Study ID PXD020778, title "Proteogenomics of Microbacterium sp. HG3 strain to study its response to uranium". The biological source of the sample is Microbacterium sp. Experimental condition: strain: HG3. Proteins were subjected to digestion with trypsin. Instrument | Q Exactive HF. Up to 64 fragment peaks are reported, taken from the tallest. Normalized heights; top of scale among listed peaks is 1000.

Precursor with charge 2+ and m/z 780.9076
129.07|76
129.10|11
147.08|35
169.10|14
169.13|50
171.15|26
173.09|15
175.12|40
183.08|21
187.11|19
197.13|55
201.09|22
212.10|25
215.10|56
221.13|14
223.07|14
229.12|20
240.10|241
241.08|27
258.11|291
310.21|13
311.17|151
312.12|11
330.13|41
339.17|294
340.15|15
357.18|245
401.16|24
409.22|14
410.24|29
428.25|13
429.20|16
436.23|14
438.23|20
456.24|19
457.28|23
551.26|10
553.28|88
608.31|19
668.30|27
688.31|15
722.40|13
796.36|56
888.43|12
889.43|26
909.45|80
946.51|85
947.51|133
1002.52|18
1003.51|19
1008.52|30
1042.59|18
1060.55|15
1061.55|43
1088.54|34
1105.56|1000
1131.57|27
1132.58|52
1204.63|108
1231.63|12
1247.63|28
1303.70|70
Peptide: EQVVPVIQDTYNR
Reliability: 75%
Close rivals: EQVVPVLQDTYNR - 25%
Measured neutral mass: 1559.801 Da
Ion assignments for the leading candidate:
| m/z | ion |
|---|---|
| 1105.56 | y9 |
| 339.17 | b3-H2O |
| 258.11 | b2 |
| 357.18 | b3 |
| 240.10 | b2-H2O |
| 1204.63 | y10 |
| 553.28 | y4 |
| 909.45 | y7 |
| 1303.70 | y11 |
| 796.36 | y6 |
| 197.13 | int VP |
| 169.13 | int VP-CO |
| 175.12 | y1 |
| 1088.54 | y9-NH3 |
| 241.08 | b2-NH3 |
| 668.30 | y5 |
| 456.24 | b4 |
| 340.15 | b3-NH3 |
| 428.25 | a4 |
| 310.21 | int PVI |